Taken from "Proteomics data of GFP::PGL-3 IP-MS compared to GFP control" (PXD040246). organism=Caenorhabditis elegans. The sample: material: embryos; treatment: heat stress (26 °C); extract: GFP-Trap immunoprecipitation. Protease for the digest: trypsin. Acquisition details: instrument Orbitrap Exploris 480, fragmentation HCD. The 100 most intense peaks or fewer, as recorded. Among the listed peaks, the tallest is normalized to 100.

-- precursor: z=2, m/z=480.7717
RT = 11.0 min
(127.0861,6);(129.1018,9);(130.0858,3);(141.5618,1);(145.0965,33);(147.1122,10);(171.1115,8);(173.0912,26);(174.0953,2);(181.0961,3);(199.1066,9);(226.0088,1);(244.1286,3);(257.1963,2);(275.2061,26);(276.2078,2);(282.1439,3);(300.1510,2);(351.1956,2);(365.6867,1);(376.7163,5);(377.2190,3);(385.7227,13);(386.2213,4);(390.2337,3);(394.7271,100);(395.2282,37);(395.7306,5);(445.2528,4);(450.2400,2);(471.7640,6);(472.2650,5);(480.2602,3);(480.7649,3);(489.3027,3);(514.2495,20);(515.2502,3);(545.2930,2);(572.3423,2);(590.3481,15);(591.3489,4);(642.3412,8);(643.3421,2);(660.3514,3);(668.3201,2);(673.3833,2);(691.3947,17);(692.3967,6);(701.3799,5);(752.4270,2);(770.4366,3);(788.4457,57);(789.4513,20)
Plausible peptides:
1. ATPTTVDKK, probability 99%
Mods: none
Calculated mass: 959.5288 Da
Bonds covered: 8 of 8
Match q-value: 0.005
Source protein: Nucleolin homolog 1 (nucl-1, O45181)
Protein's organism: Caenorhabditis elegans
Measured neutral mass: 959.529 Da
Cleavage: one end was not made by the enzyme
Order not shown by the fragments: none
What each peak is:
147.1122 → y1
275.2061 → y2
390.2337 → y3
489.3027 → y4
590.3481 → y5
691.3947 → y6
788.4457 → y7
394.7271 → y7^2
445.2528 → y8^2
173.0912 → b2
129.1018 → y1-H2O
130.0858 → y1-NH3
257.1963 → y2-H2O
572.3423 → y5-H2O
673.3833 → y6-H2O
770.4366 → y7-H2O
385.7227 → y7-H2O^2
668.3201 → b7-H2O
145.0965 → a2
471.7640 → parent-H2O^2
171.1115 → internal-TP-CO
181.0961 → internal-TP-H2O
199.1066 → internal-TP
244.1286 → internal-DK
514.2495 → internal-PTTVD
642.3412 → internal-PTTVDK
174.0953 → b2+i
276.2078 → y2+i
386.2213 → y7-H2O^2+i
395.2282 → y7^2+i
395.7306 → y7^2+2i
472.2650 → parent-H2O^2+i
515.2502 → internal-PTTVD+i
591.3489 → y5+i
643.3421 → internal-PTTVDK+i
692.3967 → y6+i
789.4513 → y7+i